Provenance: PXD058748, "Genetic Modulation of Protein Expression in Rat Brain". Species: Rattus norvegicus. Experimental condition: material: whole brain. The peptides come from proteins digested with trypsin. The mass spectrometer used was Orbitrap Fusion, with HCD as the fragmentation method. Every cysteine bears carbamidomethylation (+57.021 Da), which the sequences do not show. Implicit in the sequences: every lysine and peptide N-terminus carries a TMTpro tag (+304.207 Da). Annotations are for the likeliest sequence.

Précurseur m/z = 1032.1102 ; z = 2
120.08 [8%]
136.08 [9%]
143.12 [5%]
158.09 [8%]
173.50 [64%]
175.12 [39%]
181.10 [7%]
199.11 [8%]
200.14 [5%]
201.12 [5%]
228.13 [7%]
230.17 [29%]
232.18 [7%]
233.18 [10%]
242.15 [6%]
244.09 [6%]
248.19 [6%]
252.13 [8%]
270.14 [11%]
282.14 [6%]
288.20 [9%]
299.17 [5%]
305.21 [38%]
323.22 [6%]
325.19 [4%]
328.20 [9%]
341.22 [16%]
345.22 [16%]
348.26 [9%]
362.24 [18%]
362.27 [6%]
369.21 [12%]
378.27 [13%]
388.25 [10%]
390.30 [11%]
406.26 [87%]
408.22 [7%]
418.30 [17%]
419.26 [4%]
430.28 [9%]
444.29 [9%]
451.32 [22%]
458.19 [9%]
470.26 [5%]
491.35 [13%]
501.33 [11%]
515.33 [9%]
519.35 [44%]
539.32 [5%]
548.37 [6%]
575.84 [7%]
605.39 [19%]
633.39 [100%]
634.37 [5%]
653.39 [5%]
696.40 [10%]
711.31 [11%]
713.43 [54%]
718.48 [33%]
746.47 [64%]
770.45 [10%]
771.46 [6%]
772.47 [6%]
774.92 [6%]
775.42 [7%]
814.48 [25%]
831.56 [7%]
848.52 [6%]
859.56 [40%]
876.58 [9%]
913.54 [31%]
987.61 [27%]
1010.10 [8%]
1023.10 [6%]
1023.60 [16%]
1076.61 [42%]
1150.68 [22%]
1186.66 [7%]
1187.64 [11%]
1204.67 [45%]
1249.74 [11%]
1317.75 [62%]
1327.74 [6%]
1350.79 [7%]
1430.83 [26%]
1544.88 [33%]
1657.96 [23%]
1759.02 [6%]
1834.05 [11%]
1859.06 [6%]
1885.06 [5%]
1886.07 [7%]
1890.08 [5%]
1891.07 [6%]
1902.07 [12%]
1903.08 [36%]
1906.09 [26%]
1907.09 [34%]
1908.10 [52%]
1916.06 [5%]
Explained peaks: b3 (633.39), b1 (406.26), b4 (746.47), y12 (1317.75), y7 (713.43), y11 (1204.67), b2 (519.35), y10 (1076.61), b5 (859.56), y1 (175.12), cleaved tag (305.21), a4 (718.48), y14 (1544.88), y9 (913.54), b6 (987.61), y13 (1430.83), y8 (814.48), y15 (1657.96), b7 (1150.68), a3 (605.39), parent-NH3++ (1023.60), internal INI (341.22), y3 (345.22), a2 (491.35), a1 (378.27), internal PTAV (369.21), b2-H2O (501.33), internal PTA (270.14), y11-NH3 (1187.64), b8 (1249.74), y7-NH3 (696.40), y4 (444.29), y2 (288.20), imm. Y (136.08), y3-NH3 (328.20), y5 (515.33), internal PTA-H2O (252.13), internal TP (199.11), y1-NH3 (158.09), internal TP-H2O (181.10), b9 (1350.79), internal IN (228.13), y11-H2O (1186.66), a5 (831.56), internal LQ (242.15), parent-H2O++ (1023.10), internal PTAVGI (539.32), internal IN-CO (200.14), internal VT (201.12)
Proposed peptide: TINILQYVTPTAVGIR (near certain)
Calculated mass: 2062.2111 Da
Matched intensity: 65%